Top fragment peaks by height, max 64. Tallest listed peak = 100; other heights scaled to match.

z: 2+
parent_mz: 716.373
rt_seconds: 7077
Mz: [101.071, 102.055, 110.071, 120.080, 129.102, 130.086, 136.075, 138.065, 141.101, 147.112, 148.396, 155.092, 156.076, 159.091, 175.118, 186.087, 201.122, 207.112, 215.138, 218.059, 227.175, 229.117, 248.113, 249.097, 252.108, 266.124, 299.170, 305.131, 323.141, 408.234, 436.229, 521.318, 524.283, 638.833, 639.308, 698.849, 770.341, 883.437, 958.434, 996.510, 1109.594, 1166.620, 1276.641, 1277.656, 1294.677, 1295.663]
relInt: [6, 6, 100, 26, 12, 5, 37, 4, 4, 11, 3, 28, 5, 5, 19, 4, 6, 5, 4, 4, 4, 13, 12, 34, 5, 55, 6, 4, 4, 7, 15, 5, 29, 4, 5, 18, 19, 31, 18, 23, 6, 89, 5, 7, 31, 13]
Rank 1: HQGLLLMDTTFR
Estimated probability: 99%
Could also be: none in contention
PTMs: none
Calculated mass: 1430.7340 Da
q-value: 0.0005
Observed mass: 1430.731 Da
Order not shown by the fragments: T9-F11
Identified fragments: Q immonium = 101.071 | H immonium = 110.071 | F immonium = 120.080 | y1 = 175.118 | int(QG) = 186.087 | int(LL) = 227.175 | b2-H2O = 248.113 | b2-NH3 = 249.097 | b2 = 266.124 | int(QGL) = 299.170 | b3-H2O = 305.131 | b3 = 323.141 | a4 = 408.234 | b4 = 436.229 | y4 = 524.283 | y11-H2O^2 = 638.833 | y5 = 639.308 | y6 = 770.341 | y7 = 883.437 | y8 = 996.510 | y9 = 1109.594 | y10 = 1166.620 | y11-NH3 = 1277.656 | y11 = 1294.677

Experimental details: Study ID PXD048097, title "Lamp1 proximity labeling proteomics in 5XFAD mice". Taxonomy: Mus musculus. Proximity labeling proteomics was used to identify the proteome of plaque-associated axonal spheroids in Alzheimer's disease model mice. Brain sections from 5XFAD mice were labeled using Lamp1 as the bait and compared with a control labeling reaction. Digested with trypsin. Instrument used: Q Exactive. Fragmentation used: HCD.